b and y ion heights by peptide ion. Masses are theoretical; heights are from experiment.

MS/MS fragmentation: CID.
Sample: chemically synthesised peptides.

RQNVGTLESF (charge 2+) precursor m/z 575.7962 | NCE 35
<pre>
166.086 / 90 <y1>
253.118 / 529 <y2>
285.167 / 40 <b2>
328.677 / 20 <b6++>
382.161 / 160 <y3>
385.219 / 50 <b7++>
399.210 / 130 <b3>
449.741 / 240 <b8++>
493.257 / 839 <b9++>
495.245 / 180 <y4>
498.278 / 450 <b4>
555.300 / 100 <b5>
596.293 / 50 <y5>
653.314 / 250 <y6>
656.347 / 300 <b6>
752.383 / 100 <y7>
769.432 / 450 <b7>
866.425 / 50 <y8>
898.474 / 999 <b8>
985.506 / 200 <b9>
</pre>

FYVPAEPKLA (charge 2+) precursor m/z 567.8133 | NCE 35
<pre>
311.139 / 559 <b2>
363.213 / 70 <y7++>
410.207 / 360 <b3>
412.747 / 150 <y8++>
428.287 / 90 <y4>
494.279 / 60 <y9++>
507.260 / 20 <b4>
523.289 / 50 <b9++>
557.329 / 10 <y5>
628.366 / 20 <y6>
707.340 / 70 <b6>
725.419 / 999 <y7>
824.488 / 170 <y8>
</pre>

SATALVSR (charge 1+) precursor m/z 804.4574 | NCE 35
<pre>
260.124 / 76 <b3>
262.151 / 121 <y2>
331.161 / 288 <b4>
361.219 / 166 <y3>
444.245 / 999 <b5>
474.303 / 166 <y4>
543.314 / 394 <b6>
545.341 / 318 <y5>
630.346 / 106 <b7>
646.388 / 166 <y6>
717.425 / 76 <y7>
</pre>

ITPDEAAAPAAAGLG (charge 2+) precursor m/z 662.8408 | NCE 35
<pre>
317.182 / 10 <y4>
388.219 / 10 <y5>
459.256 / 10 <y6>
556.261 / 999 <b5>
627.298 / 330 <b6>
698.336 / 300 <b7>
769.420 / 989 <y10>
937.463 / 30 <b10>
1008.500 / 30 <b11>
1013.490 / 10 <y12>
1079.537 / 30 <b12>
1136.558 / 110 <b13>
</pre>

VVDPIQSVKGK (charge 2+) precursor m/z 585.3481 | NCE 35
<pre>
199.144 / 90 <b2>
204.134 / 50 <y2>
314.171 / 250 <b3>
332.229 / 40 <y3>
380.240 / 10 <y7++>
411.224 / 20 <b4>
428.766 / 809 <y8++>
431.298 / 30 <y4>
483.785 / 10 <b9++>
486.280 / 999 <y9++>
512.295 / 10 <b10++>
518.330 / 120 <y5>
524.308 / 30 <b5>
535.814 / 160 <y10++>
646.388 / 120 <y6>
652.366 / 30 <b6>
739.398 / 20 <b7>
759.472 / 50 <y7>
838.467 / 70 <b8>
856.525 / 699 <y8>
966.562 / 20 <b9>
971.552 / 440 <y9>
1023.583 / 20 <b10>
</pre>

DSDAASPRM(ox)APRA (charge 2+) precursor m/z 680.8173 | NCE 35
<pre>
318.093 / 20 <b3>
343.209 / 20 <y3>
389.130 / 20 <b4>
407.721 / 30 <y7++>
414.246 / 30 <y4>
451.237 / 20 <y8++>
460.167 / 30 <b5>
486.756 / 50 <y9++>
522.274 / 949 <y10++>
547.199 / 20 <b6>
561.281 / 30 <y5>
579.788 / 20 <y11++>
623.304 / 999 <y12++>
636.294 / 80 <b12++>
800.353 / 30 <b8>
947.389 / 10 <b9>
1018.426 / 30 <b10>
</pre>

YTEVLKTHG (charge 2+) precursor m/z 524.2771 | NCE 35
<pre>
213.098 / 140 <y2>
265.118 / 390 <b2>
278.166 / 10 <y5++>
314.146 / 190 <y3>
327.700 / 10 <y6++>
367.708 / 40 <b6++>
392.222 / 539 <y7++>
394.161 / 270 <b3>
442.241 / 999 <y4>
486.761 / 549 <b8++>
493.229 / 519 <b4>
555.325 / 889 <y5>
606.313 / 100 <b5>
654.393 / 609 <y6>
734.408 / 30 <b6>
783.436 / 939 <y7>
835.456 / 80 <b7>
884.484 / 140 <y8>
</pre>

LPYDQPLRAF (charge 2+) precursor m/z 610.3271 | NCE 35
<pre>
211.144 / 40 <b2>
237.123 / 10 <y2>
374.207 / 30 <b3>
393.224 / 100 <y3>
489.234 / 170 <b4>
492.269 / 100 <b8++>
505.259 / 50 <y8++>
506.309 / 60 <y4>
527.788 / 140 <b9++>
553.785 / 999 <y9++>
603.361 / 380 <y5>
617.293 / 70 <b5>
714.346 / 70 <b6>
731.420 / 230 <y6>
827.430 / 30 <b7>
846.447 / 210 <y7>
983.531 / 20 <b8>
1009.510 / 210 <y8>
1054.568 / 10 <b9>
1106.563 / 40 <y9>
</pre>

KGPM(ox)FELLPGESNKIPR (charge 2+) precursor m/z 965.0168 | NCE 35
<pre>
385.256 / 20 <y3>
513.351 / 30 <y4>
627.394 / 30 <y5>
706.323 / 30 <b6>
708.845 / 10 <b13++>
714.426 / 110 <y6>
819.407 / 40 <b7>
829.435 / 20 <b15++>
843.468 / 20 <y7>
872.459 / 70 <y15++>
900.490 / 160 <y8>
997.543 / 999 <y9>
1110.627 / 230 <y10>
1215.608 / 30 <b11>
1223.711 / 160 <y11>
1352.753 / 80 <y12>
1499.822 / 50 <y13>
1544.778 / 10 <b14>
1657.862 / 20 <b15>
</pre>

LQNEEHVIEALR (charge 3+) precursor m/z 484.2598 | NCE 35
<pre>
242.150 / 140 <b2>
356.193 / 10 <b3>
359.240 / 40 <y3>
376.172 / 50 <b6++>
419.251 / 20 <y7++>
425.706 / 90 <b7++>
488.283 / 30 <y4>
548.293 / 50 <y9++>
601.367 / 150 <y5>
605.315 / 999 <y10++>
669.344 / 160 <y11++>
700.435 / 40 <y6>
751.337 / 30 <b6>
850.405 / 10 <b7>
</pre>

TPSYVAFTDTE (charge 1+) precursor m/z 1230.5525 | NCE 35
<pre>
449.203 / 40 <b4>
465.183 / 60 <y4>
548.271 / 180 <b5>
612.251 / 40 <y5>
619.309 / 250 <b6>
683.288 / 140 <y6>
766.377 / 340 <b7>
782.357 / 70 <y7>
867.425 / 210 <b8>
945.420 / 50 <y8>
982.452 / 999 <b9>
1032.452 / 90 <y9>
1083.499 / 460 <b10>
1129.505 / 40 <y10>
</pre>

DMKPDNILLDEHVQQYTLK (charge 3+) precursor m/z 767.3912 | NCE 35
<pre>
260.197 / 10 <y2>
508.780 / 30 <y8++>
524.308 / 10 <y4>
573.301 / 60 <y9++>
630.815 / 10 <y10++>
642.811 / 20 <b11++>
652.366 / 10 <y5>
687.357 / 20 <y11++>
701.292 / 10 <b6>
711.340 / 40 <b12++>
743.899 / 30 <y12++>
780.425 / 40 <y6>
814.376 / 10 <b7>
824.904 / 30 <b14++>
857.462 / 50 <y14++>
879.493 / 40 <y7>
888.933 / 20 <b15++>
914.976 / 30 <y15++>
927.460 / 10 <b8>
963.502 / 999 <y16++>
970.465 / 20 <b16++>
1016.552 / 20 <y8>
1020.988 / 20 <b17++>
1027.549 / 60 <y17++>
1040.544 / 10 <b9>
1077.530 / 30 <b18++>
1145.595 / 10 <y9>
1155.571 / 30 <b10>
1260.622 / 20 <y10>
1373.706 / 10 <y11>
</pre>